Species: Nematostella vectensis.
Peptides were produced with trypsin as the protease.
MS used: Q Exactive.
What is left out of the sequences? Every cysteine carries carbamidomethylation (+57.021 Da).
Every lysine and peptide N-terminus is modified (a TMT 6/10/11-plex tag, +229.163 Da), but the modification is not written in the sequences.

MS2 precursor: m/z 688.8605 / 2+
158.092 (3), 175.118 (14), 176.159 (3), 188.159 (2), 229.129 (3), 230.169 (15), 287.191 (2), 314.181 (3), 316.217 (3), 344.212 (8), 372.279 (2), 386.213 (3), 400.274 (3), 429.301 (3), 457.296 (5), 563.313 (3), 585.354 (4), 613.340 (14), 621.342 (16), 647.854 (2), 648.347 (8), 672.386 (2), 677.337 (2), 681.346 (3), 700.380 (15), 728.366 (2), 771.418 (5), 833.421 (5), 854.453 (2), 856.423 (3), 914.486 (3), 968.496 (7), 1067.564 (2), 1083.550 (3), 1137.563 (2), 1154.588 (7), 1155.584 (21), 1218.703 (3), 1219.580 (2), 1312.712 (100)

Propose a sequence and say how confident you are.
{"NLQDAM[+15.9949]NVAR": 0.99}

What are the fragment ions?
y1 (175.118), y6 (677.337), b1 (344.212), b2 (457.296), b3 (585.354), b4 (700.380), b5 (771.418), y1-NH3 (158.092), y2-NH3 (229.129), y6-CH4SO (613.340), y7-CH4SO (728.366), y8-CH4SO (856.423), b6-CH4SO (854.453), b7-CH4SO (968.496), b8-CH4SO (1067.564), a1 (316.217), a2 (429.301), a4 (672.386), intact tag (230.169)